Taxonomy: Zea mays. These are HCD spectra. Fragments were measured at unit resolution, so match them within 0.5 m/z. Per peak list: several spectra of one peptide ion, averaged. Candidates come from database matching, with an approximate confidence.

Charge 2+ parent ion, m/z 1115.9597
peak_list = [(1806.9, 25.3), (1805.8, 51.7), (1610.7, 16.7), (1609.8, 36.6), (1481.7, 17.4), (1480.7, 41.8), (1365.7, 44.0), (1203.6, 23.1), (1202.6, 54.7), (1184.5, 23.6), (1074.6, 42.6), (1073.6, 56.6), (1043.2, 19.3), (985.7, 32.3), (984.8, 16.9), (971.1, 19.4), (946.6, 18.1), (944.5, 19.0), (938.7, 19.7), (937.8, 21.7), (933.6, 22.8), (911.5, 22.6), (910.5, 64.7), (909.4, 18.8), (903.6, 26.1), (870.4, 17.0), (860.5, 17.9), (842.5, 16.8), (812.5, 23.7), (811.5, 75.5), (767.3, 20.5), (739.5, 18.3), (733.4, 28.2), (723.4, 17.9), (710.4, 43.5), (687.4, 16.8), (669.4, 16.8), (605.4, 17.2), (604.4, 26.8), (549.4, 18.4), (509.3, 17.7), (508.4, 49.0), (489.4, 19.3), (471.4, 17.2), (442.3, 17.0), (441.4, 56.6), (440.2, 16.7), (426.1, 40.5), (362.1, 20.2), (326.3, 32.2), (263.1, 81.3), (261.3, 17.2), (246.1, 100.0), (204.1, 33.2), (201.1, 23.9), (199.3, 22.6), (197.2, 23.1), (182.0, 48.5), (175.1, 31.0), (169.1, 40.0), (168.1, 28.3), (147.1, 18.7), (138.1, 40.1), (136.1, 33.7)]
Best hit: DM(ox)YPVEDYEYVTSDFDAR
Match confidence: 0.99
Formula: C98H135N21O37S
Calculated mass: 2229.9048 Da
Matched intensity: 56%
Bond coverage: 13 of 17
Order not fixed by the main ion series: D1-M2, P4-V5, S13-D14, F15-D16
Peak labels: 246.1 [y2], 263.1 [b2], 811.5 [y7], 910.5 [y8], 1073.6 [y9], 1202.6 [y10], 1805.8 [y15], 508.4 [y4], 1365.7 [y11], 710.4 [y6], 1074.6 [y9 13C], 1480.7 [y12], 426.1 [b3], 1609.8 [y13], 136.1 [Y immonium], 175.1 [y1], 733.4 [b6-H2O], 604.4 [b5-H2O], 903.6 [y15 2+], 1806.9 [y15 13C], 812.5 [y7 13C], 1203.6 [y10 13C], 911.5 [y8 13C], 723.4 [a6], 509.3 [y4 13C], 1481.7 [y12 13C], 1610.7 [y13 13C]